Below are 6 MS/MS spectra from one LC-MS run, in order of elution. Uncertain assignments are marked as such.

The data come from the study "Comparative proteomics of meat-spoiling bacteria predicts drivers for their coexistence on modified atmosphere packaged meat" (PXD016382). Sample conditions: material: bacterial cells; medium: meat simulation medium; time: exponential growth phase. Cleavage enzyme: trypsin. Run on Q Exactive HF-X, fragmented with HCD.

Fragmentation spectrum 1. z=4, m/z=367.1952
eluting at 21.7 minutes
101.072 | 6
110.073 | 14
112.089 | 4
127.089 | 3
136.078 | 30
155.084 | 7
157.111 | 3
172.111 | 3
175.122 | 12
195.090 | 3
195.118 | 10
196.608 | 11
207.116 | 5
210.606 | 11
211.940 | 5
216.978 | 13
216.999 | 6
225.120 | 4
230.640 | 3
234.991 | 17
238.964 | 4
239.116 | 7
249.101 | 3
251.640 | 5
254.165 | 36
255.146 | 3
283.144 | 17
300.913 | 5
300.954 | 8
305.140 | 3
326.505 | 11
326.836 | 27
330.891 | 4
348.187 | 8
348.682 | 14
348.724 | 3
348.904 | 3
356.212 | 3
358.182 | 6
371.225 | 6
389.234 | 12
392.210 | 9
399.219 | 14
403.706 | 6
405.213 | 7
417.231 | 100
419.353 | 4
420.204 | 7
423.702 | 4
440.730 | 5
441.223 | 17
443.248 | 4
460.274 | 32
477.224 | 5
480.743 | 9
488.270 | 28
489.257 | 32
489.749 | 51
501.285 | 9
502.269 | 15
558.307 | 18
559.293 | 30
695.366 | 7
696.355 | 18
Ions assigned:
y_1 175.122
y_3 405.213
y_4 502.269
y_4 2+ 251.640
y_5 559.293
y_6 696.355
y_6 2+ 348.682
y_8 2+ 441.223
y_9 2+ 489.749
y_9 3+ 326.836
b_2 254.165
b_3 417.231
b_4 488.270
y_1-H2O 157.111
y_7-H2O 2+ 403.706
y_9-H2O 2+ 480.743
b_3-H2O 399.219
a_3 389.234
a_4 460.274
precursor 3+ 489.257
internal-PG-CO 127.089
internal-PG 155.084
internal-HG 195.090
internal-PGQ 283.144
internal-PGQH 420.204
Q immonium 101.072
H immonium 110.073
R-NH3 immonium 112.089
Y immonium 136.078
Sequence: RPYAPGQHGPTQ(deam)R
Confidence: 95%
Formula: C63H96N22O19
Error: +20.1 ppm
Species: Brochothrix thermosphacta
Precursor neutral mass: 1464.752 Da
Order not fixed by the main ion series: R1-P2, G6-Q7, T11-Q12

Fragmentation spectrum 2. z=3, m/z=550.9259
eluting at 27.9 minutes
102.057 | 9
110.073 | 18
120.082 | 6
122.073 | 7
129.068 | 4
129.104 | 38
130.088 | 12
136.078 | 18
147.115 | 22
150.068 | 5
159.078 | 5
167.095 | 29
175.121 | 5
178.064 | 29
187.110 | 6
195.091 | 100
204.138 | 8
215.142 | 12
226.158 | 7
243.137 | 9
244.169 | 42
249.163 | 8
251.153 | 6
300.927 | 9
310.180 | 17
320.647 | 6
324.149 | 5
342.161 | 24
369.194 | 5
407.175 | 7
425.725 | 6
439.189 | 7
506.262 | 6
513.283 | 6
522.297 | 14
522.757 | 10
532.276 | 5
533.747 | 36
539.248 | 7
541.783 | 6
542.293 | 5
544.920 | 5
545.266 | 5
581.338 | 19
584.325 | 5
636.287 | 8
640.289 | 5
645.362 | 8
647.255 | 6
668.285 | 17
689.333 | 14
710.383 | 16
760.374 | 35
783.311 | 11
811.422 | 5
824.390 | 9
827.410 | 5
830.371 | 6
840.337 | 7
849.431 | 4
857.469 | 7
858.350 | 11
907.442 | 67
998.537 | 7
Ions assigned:
y_1 147.115
y_2 310.180
y_5 581.338
y_6 710.383
y_7 811.422
b_6 539.248
b_7 668.285
b_8 783.311
b_9 840.337
y_1-H2O 129.104
y_1-NH3 130.088
y_8-H2O 2+ 425.725
a_7 640.289
precursor-H2O 3+ 544.920
E immonium 102.057
Y immonium 136.078
Sequence: GRGNN(-nh3)GEDGTEGTIYK
Confidence: 35%
Also possible: GRGN(-nh3)NGEDGTEGTIYK [35%]; other [30%]
The site of the modification is ambiguous.
Precursor neutral mass: 1649.756 Da

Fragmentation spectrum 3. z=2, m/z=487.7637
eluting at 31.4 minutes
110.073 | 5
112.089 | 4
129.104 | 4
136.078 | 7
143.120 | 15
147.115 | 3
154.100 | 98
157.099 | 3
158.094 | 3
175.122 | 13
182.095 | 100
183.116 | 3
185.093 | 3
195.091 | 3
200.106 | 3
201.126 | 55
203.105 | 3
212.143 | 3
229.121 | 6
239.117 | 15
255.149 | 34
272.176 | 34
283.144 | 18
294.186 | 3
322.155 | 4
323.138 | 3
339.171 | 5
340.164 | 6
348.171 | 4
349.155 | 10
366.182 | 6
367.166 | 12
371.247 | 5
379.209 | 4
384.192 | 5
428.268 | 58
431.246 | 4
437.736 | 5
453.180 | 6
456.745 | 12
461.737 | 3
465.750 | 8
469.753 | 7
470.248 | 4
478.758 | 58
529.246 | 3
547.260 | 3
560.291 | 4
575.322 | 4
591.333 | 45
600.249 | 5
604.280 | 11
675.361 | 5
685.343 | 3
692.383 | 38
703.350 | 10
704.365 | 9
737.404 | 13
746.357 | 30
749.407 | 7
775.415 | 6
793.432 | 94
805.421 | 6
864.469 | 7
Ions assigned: no ion series assigned
Sequence: no confident match
Precursor neutral mass: 973.513 Da

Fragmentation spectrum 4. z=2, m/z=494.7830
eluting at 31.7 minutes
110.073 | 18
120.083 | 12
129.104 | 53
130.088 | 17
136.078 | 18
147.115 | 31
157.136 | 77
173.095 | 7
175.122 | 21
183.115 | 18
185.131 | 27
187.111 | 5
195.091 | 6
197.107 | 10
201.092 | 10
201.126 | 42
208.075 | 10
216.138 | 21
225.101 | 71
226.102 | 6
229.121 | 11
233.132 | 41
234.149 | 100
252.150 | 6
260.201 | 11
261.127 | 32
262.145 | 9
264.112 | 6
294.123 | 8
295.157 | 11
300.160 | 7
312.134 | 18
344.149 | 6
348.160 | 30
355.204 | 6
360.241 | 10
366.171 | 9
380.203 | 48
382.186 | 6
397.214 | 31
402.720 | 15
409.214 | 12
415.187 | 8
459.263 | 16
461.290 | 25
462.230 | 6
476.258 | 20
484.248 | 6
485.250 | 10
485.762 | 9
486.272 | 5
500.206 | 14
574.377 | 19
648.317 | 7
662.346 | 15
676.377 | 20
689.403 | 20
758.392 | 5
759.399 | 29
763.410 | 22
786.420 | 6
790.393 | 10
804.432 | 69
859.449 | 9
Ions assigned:
y_1 175.122
y_3 360.241
y_4 461.290
y_5 574.377
y_6 689.403
y_7 804.432
y_7 2+ 402.720
y_8 2+ 459.263
b_2 185.131
b_3 300.160
b_4 415.187
y_7-H2O 786.420
a_2 157.136
precursor-NH3 2+ 486.272
internal-LN(deam)D 344.149
Sequence: ALN(deam)DLTGKR
Confidence: 99%
Formula: C41H73N13O15
Error: +16.7 ppm
Species: Brochothrix thermosphacta
Precursor neutral mass: 987.551 Da
Order not fixed by the main ion series: G7-K8

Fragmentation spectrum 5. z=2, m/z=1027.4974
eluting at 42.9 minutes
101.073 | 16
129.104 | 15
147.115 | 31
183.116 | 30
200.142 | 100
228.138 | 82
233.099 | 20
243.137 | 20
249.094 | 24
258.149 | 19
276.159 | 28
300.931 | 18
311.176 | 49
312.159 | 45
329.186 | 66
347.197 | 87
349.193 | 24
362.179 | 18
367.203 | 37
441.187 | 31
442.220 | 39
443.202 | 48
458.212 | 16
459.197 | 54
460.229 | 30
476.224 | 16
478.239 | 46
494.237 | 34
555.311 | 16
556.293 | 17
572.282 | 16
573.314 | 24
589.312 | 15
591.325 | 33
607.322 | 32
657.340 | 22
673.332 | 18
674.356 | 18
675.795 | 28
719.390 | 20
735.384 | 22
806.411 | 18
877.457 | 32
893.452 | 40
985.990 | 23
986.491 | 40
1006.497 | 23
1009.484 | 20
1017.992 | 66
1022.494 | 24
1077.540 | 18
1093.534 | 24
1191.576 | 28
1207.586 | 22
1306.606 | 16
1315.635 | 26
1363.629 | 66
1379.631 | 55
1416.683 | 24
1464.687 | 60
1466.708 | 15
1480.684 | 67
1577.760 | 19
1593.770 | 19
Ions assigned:
y_1 147.115
y_2 276.159
y_3 347.197
y_4 494.237
y_5 607.322
y_6 735.384
y_7 806.411
y_8 893.452
y_9 1022.494
y_10 1093.534
y_11 1207.586
y_13 1379.631
y_14 1480.684
y_15 1593.770
b_2 228.138
b_3 329.186
b_4 460.229
b_5 573.314
b_6 674.356
y_1-H2O 129.104
y_2-H2O 258.149
y_4-H2O 476.224
y_5-H2O 589.312
y_13-CH4SO 1315.635
y_14-CH4SO 1416.683
b_3-H2O 311.176
b_3-NH3 312.159
b_4-H2O 442.220
b_4-NH3 443.202
b_5-H2O 555.311
b_5-NH3 556.293
b_6-NH3 657.340
a_1 101.073
a_2 200.142
precursor-H2O 2+ 1017.992
internal-TM 233.099
Sequence: QVTMLTGDNAESAQLM(ox)AEK at M+1
Confidence: 95%
Formula: C83H141N23O33S2
Precursor neutral mass: 2052.980 Da (M+1 peak)
Order not fixed by the main ion series: Q1-V2, G7-D8

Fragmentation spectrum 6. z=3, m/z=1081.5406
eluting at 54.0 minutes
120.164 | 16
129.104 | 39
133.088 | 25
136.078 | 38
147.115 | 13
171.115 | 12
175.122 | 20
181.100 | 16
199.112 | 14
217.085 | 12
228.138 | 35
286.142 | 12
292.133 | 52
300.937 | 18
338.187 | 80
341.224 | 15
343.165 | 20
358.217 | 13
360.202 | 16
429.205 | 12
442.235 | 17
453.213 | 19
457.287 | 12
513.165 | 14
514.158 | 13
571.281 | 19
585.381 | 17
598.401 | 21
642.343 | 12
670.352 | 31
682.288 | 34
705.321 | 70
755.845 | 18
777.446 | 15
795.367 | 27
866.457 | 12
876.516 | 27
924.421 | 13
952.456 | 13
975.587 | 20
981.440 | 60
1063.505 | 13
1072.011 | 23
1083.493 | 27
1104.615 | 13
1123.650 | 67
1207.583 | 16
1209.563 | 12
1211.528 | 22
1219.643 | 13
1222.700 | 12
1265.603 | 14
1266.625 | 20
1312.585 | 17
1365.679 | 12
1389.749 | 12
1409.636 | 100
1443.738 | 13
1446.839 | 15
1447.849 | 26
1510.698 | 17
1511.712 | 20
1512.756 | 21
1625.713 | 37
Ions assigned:
y_1 175.122
y_2 338.187
y_3 453.213
y_5 682.288
y_6 795.367
y_7 924.421
y_8 981.440
y_10 1211.528
y_11 1312.585
y_12 1409.636
y_12 2+ 705.321
y_13 1510.698
y_13 2+ 755.845
y_14 1625.713
b_2 292.133
b_6 777.446
b_7 876.516
b_8 975.587
b_9 1104.615
b_10 1219.643
b_12 1389.749
b_16 2+ 866.457
internal-GL 171.115
internal-TP-H2O 181.100
internal-TP 199.112
internal-DT 217.085
internal-IN 228.138
internal-N(deam)GL 286.142
internal-LGAV 341.224
internal-IND 343.165
internal-PLF 358.217
internal-TPTE 429.205
internal-PLFV 457.287
Y immonium 136.078
y_13 13C 1511.712
Sequence: YQKPLFVVEN(deam)GLGAVDTPTETGEINDDYR at M+1
Confidence: 90%
Formula: C143H217N35O51
Precursor neutral mass: 3241.600 Da (M+1 peak)
Order not fixed by the main ion series: Y1-Q2, K3-F6, G11-L12, G13-V15, E20-T21, N25-D26